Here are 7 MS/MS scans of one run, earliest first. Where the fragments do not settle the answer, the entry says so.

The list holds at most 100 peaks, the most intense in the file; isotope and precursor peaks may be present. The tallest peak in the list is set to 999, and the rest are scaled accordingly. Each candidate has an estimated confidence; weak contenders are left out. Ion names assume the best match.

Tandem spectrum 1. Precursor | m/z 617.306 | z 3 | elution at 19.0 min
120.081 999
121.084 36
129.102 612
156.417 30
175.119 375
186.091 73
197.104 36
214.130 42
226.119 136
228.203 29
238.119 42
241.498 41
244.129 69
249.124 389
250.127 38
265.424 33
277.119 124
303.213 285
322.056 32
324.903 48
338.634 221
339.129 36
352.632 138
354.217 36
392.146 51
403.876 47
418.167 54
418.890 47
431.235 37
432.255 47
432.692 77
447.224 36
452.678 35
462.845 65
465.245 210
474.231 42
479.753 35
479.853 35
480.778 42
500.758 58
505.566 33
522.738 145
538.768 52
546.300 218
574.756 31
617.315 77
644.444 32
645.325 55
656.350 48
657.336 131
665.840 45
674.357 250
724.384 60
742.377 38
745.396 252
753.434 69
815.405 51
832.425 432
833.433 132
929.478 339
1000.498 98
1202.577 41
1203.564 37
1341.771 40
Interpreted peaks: nothing assigned
Peptide call: no confident match

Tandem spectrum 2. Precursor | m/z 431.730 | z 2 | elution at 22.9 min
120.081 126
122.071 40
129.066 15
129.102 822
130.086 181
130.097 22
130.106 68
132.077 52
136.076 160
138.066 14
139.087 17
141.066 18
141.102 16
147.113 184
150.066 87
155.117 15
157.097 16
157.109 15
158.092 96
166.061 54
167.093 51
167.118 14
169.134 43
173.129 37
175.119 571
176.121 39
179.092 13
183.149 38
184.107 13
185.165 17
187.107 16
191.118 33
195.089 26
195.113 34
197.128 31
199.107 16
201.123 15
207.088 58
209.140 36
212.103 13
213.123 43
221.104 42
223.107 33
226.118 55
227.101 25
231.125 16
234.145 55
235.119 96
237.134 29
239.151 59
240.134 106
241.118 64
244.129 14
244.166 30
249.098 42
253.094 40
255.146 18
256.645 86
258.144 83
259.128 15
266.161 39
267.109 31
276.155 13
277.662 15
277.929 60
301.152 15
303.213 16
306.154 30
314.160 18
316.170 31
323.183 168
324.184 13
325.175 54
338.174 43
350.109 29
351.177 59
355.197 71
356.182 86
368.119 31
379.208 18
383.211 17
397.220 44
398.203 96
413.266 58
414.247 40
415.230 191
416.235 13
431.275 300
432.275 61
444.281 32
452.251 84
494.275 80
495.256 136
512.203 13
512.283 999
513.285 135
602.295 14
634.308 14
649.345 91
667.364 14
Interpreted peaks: nothing assigned
Peptide call: no peptide assigned

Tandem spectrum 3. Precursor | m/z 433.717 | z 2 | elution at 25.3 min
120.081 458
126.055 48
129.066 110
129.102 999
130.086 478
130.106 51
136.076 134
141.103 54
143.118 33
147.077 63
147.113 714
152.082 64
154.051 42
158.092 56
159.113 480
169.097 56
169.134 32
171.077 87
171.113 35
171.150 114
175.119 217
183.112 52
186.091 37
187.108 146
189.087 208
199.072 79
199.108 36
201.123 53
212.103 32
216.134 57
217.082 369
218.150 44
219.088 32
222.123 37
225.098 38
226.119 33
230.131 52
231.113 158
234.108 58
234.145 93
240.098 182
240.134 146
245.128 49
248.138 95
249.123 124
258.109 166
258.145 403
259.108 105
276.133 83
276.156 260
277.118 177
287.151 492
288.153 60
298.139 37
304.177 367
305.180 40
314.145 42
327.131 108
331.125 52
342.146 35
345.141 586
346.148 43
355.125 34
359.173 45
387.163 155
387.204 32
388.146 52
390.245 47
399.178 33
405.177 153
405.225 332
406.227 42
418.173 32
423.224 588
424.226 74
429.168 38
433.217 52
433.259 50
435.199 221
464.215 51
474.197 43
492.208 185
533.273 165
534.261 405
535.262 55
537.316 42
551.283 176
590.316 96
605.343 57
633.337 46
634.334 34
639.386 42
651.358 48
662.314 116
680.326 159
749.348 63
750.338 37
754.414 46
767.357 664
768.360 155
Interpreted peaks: 147.11 y(1), 276.16 y(2), 423.22 y(3), 551.28 y(4), 680.33 y(5), 767.36 y(6), 187.11 b(2), 129.10 y(1)-H2O, 130.09 y(1)-NH3, 258.15 y(2)-H2O, 533.27 y(4)-H2O, 534.26 y(4)-NH3, 662.31 y(5)-H2O, 749.35 y(6)-H2O, 750.34 y(6)-NH3, 169.10 b(2)-H2O, 298.14 b(3)-H2O, 159.11 a(2), 327.13 internal-SEQ-H2O, 345.14 internal-SEQ, 405.18 internal-EQF, 492.21 internal-SEQF, 120.08 immonium F, 130.11 y(1)-H2O M+1, 424.23 y(3) M+1, 535.26 y(4)-NH3 M+1, 768.36 y(6) M+1
Peptide call: VSEQFEK
Confidence: high
Other candidates: none found
Monoisotopic mass: 865.4181 Da

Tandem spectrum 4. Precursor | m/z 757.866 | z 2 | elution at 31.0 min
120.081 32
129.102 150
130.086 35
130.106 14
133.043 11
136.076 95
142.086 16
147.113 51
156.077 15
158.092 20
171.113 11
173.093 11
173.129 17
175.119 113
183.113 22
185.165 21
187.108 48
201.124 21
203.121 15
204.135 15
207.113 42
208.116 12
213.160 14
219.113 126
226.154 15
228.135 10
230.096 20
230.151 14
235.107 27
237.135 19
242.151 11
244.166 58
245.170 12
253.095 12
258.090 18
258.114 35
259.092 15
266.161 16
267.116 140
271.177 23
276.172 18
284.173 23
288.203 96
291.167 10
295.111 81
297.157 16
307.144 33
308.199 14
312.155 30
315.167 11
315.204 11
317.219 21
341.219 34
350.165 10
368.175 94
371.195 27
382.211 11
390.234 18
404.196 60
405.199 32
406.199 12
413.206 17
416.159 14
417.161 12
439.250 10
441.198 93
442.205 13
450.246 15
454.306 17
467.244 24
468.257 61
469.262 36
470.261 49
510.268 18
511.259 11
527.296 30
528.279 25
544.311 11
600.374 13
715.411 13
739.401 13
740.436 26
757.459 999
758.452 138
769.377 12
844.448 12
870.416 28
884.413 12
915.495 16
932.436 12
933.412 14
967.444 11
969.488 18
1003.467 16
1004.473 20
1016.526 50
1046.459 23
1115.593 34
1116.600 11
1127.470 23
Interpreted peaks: nothing assigned
Peptide call: unassigned

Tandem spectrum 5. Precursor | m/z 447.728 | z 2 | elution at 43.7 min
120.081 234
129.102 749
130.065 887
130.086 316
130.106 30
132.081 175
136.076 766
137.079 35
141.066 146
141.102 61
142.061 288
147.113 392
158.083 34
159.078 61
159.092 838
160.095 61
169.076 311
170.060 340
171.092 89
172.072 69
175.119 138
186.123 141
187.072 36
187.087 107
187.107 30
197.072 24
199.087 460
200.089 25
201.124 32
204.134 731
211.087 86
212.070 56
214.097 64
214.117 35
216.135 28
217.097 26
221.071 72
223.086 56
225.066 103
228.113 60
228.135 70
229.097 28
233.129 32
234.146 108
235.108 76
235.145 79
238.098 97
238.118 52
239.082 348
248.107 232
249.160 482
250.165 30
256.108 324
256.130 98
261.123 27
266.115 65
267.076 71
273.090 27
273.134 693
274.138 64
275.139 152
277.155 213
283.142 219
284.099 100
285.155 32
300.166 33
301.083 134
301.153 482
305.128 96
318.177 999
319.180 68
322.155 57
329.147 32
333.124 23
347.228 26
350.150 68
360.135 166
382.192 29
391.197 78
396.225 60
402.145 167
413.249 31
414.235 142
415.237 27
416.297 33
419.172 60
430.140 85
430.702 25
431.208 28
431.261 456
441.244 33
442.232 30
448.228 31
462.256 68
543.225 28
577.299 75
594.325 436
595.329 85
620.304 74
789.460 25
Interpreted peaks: 147.11 y(1), 204.13 y(2), 318.18 y(3), 431.26 y(4), 216.14 y(4)++, 594.33 y(5), 129.10 y(1)-H2O, 130.09 y(1)-NH3, 186.12 y(2)-H2O, 187.11 y(2)-NH3, 300.17 y(3)-H2O, 301.15 y(3)-NH3, 413.25 y(4)-H2O, 414.24 y(4)-NH3, 577.30 y(5)-NH3, 382.19 y(6)-NH3++, 273.13 a(2), 172.07 internal-NG, 228.14 internal-IN, 249.16 internal-YI-CO, 277.16 internal-YI, 285.16 internal-ING, 322.16 internal-WY-CO, 350.15 internal-WY, 391.20 internal-YIN, 136.08 immonium Y, 159.09 immonium W, 130.11 y(1)-H2O M+1, 137.08 immonium Y M+1, 160.10 immonium W M+1, 250.17 internal-YI-CO M+1, 274.14 a(2) M+1, 319.18 y(3) M+1, 415.24 y(4)-NH3 M+1, 595.33 y(5) M+1
Peptide call: NWYINGK
Confidence: fairly high
Other candidates: none found
Monoisotopic mass: 893.4396 Da

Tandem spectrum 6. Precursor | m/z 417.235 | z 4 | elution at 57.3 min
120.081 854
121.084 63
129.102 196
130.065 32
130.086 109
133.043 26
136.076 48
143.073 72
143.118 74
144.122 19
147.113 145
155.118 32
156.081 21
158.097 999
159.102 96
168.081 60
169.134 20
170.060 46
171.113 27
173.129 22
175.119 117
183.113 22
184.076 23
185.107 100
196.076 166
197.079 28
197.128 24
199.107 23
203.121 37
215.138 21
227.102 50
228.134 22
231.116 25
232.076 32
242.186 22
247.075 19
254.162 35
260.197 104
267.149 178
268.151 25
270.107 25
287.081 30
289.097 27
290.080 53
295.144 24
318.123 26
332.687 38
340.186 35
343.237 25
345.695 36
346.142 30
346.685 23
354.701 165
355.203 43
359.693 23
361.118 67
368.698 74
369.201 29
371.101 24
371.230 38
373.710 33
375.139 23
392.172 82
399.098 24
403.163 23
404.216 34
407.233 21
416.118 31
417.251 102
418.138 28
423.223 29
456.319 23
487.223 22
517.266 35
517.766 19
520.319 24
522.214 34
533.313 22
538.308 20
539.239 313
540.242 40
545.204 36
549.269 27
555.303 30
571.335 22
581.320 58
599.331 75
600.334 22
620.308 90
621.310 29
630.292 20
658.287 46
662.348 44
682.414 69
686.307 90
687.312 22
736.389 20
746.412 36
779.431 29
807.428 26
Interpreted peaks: 147.11 y(1), 260.20 y(2), 407.23 y(3), 520.32 y(4), 746.41 y(6), 373.71 y(6)++, 129.10 y(1)-H2O, 130.09 y(1)-NH3, 242.19 y(2)-H2O, 343.24 y(3)-CH4SO, 456.32 y(4)-CH4SO, 682.41 y(6)-CH4SO, 175.12 b(3)-H2O++, 340.19 internal-PEI, 487.22 internal-PEIM(ox), 599.33 internal-PRPFT, 736.39 internal-PRPFTH, 120.08 immonium F, 121.08 immonium F M+1, 600.33 internal-PRPFT M+1
Peptide call: IPRPFTHAPEIM(ox)LK
Confidence: medium
Other candidates: none found

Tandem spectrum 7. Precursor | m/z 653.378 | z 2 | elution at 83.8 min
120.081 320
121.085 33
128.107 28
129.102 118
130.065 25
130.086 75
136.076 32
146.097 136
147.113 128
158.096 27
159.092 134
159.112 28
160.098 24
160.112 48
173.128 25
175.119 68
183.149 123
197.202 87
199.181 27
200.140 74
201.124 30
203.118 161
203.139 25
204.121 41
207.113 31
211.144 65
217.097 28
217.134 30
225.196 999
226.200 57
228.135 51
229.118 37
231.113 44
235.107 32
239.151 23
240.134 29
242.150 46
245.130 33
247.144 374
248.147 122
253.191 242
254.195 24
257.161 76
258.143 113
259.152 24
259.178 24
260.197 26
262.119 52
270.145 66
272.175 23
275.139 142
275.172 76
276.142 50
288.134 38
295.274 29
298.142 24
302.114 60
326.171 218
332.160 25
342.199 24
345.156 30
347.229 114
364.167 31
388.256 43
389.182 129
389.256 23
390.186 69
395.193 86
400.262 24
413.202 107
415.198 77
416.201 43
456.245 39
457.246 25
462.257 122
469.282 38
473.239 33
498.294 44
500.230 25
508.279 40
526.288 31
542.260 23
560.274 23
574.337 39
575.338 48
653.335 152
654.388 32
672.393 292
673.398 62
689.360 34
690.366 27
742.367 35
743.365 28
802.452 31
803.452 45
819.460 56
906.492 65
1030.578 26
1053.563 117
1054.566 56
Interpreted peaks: nothing assigned
Peptide call: no reliable match

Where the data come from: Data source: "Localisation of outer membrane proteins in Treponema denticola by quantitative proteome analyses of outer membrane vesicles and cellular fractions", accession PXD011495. Sample species: Treponema denticola ATCC 35405. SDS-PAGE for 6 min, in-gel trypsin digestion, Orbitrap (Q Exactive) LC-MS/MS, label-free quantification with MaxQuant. Recorded for this sample: strain: ATCC 35405. The digest was prepared with trypsin. The instrument in this experiment was Q Exactive; ions were fragmented by HCD.